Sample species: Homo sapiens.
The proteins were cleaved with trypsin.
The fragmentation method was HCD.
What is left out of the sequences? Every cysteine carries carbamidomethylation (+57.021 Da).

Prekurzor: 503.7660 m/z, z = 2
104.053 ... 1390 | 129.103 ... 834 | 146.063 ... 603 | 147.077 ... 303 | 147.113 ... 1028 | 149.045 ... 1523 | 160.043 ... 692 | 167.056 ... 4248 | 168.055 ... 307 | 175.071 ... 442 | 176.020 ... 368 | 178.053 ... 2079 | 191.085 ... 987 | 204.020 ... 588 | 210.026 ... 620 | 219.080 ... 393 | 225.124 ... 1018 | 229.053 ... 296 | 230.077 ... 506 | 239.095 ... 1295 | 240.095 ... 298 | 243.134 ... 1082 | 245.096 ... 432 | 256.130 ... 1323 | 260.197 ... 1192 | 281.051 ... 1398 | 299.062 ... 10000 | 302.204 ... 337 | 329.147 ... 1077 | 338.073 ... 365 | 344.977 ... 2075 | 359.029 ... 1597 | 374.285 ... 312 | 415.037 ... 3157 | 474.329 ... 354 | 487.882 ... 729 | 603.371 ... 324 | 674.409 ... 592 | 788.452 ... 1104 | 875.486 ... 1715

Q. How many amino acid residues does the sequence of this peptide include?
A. 9 residues.

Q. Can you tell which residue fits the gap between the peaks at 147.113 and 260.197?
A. The separation is 113.084, consistent with leucine or isoleucine (L/I) at residue mass 113.084.

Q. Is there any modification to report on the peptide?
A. Negative.

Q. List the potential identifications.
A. MSNAETLLK (confident, 99%)

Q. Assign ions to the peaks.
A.
104.053  M immonium
129.103  y(1)-18
147.113  y(1)
191.085  a(2)
219.080  b(2)
260.197  y(2)
474.329  y(4)
603.371  y(5)
674.409  y(6)
788.452  y(7)
875.486  y(8)

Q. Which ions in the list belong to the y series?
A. y1, y2, y4, y5, y6, y7 and y8.

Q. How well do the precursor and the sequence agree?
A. The calculated m/z comes out at 503.7655, for an error of +1.0 ppm.

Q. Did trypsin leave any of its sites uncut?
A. It has none.

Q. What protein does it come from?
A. Zinc finger protein 40 (HIVEP1, P15822), residues 522 to 530.